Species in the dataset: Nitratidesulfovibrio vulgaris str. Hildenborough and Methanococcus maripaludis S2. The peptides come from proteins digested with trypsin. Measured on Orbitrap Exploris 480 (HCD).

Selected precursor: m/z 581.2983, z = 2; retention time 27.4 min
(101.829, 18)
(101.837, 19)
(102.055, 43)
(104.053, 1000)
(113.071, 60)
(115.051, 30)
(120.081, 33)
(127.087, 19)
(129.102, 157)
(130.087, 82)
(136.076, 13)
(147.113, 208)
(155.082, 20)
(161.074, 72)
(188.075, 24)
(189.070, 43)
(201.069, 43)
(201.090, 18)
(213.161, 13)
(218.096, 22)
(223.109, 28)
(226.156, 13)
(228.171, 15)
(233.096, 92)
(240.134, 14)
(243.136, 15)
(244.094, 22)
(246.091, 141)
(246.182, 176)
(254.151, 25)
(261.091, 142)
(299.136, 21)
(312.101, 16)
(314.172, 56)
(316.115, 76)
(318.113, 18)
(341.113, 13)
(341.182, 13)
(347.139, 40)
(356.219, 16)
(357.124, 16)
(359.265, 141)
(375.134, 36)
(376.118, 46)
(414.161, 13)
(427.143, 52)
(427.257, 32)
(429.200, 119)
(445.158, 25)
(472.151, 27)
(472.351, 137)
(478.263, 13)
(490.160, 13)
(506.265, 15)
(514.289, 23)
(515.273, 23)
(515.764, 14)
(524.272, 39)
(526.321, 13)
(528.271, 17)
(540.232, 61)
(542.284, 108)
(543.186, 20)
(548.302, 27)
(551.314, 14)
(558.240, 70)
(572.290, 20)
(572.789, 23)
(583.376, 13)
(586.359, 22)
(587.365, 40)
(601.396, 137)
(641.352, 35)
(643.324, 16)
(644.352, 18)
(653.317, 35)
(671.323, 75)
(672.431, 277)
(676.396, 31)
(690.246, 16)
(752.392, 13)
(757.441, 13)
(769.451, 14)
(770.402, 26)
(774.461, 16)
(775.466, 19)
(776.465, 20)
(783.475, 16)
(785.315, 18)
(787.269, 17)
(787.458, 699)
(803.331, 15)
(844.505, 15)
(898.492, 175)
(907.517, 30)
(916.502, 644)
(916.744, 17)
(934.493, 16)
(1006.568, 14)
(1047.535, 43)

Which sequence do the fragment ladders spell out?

The 2+ precursor ion, m/z 581.2983, has neutral mass 1160.582 Da.

y ladder from the C-terminus, baseline water + proton = 19.018:
y1 147.113: +128.095 = K
y2 246.182: +99.069 = V
y3 359.265: +113.083 = L/I
y4 472.351: +113.086 = L/I
y5 601.396: +129.045 = E
y6 672.431: +71.035 = A
y7 787.458: +115.027 = D
y8 916.502: +129.044 = E
y9 1047.535: +131.033 = M
Difference between MH+ and the last y ion: 114.05 = a mass that would fit N, or G + G

b-ion ladder, read starting at the N-terminus, from a single proton (1.007):
b? 115.051: +114.044 = a mass that would fit N, or G + G
b? 246.091: +131.040 = M
b? 375.134: +129.043 = E
b? 490.160: +115.026 = D
b? 690.246: +200.086 = possibly A + E (order not shown)
b? 803.331: +113.085 = L/I
Step from the final b ion to the whole peptide (MH+ - H2O): 340.25 = a gap, not read here

Together the steps give <114.044>MEDAELLVK, with each open stretch written as its mass. L is written for L/I.

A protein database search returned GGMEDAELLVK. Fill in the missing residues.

114.044: GG, 114.043 by calculation
Calculated mass 1160.575 Da; observed 1160.582 Da.

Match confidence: near certain, 99%
Annotated peaks: 104.053: immonium M, 787.458: y7, 916.502: y8, 672.431: y6, 147.113: y1, 246.182: y2, 898.492: y8-H2O, 129.102: y1-H2O, 261.091: internal ME, 359.265: y3, 246.091: b3, 601.396: y5, 472.351: y4, 429.200: internal DAEL, 233.096: internal ME-CO, 130.087: y1-NH3, 316.115: internal EDA, 161.074: internal GM-CO, 314.172: internal AEL, 376.118: internal MED, 102.055: immonium E, 1047.535: y9, 189.070: internal GM, 347.139: a4, 524.272: y9²⁺, 375.134: b4, 427.257: internal AELL, 115.051: b2, 472.151: b5-H2O, 445.158: internal EDAE, 515.273: y9-H2O²⁺, 572.789: precursor-NH3²⁺, 218.096: a3, 543.186: b6-H2O, 572.290: precursor-H2O²⁺, 785.315: b8-H2O, 318.113: internal GME, 201.090: internal AE, 356.219: internal ELL, 690.246: b7, 357.124: b4-H2O, 803.331: b8, 228.171: y2-H2O, 243.136: internal EL, 515.764: y9-NH3²⁺, 769.451: y7-H2O, 583.376: y5-H2O, 213.161: internal LV, 490.160: b5